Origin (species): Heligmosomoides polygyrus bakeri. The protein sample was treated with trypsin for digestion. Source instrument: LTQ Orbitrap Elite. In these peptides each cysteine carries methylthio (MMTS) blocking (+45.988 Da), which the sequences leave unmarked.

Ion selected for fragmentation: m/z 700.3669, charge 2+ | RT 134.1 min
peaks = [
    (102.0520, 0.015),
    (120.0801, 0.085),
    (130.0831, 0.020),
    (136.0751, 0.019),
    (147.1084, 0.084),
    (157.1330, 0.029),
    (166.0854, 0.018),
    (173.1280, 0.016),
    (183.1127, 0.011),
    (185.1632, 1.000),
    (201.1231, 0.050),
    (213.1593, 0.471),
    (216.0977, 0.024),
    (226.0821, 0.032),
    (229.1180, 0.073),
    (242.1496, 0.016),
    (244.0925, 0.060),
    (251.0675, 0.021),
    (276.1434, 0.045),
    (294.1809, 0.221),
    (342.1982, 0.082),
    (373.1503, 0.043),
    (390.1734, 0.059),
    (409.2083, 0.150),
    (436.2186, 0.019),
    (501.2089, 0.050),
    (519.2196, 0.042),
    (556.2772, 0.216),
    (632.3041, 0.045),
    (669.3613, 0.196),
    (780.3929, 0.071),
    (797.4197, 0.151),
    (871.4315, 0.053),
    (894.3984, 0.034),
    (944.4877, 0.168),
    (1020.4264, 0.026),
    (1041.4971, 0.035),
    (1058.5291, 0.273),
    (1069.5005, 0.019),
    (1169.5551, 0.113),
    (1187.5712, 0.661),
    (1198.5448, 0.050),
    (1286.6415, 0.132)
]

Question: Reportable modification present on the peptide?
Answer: None to report.

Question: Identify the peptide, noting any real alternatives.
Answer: {"IVENFQLFDFK": "99%"}

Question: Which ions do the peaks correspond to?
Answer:
120.0801	immonium F
185.1632	a2
201.1231	internal VE-CO
213.1593	b2
216.0977	internal EN-CO
226.0821	internal EN-H2O
229.1180	internal VE
242.1496	internal QL
244.0925	internal EN
294.1809	y2
342.1982	b3
409.2083	y3
519.2196	internal ENFQ
556.2772	y4
669.3613	y5
780.3929	y6-NH3
797.4197	y6
944.4877	y7
1041.4971	y8-NH3
1058.5291	y8
1169.5551	y9-H2O
1187.5712	y9
1286.6415	y10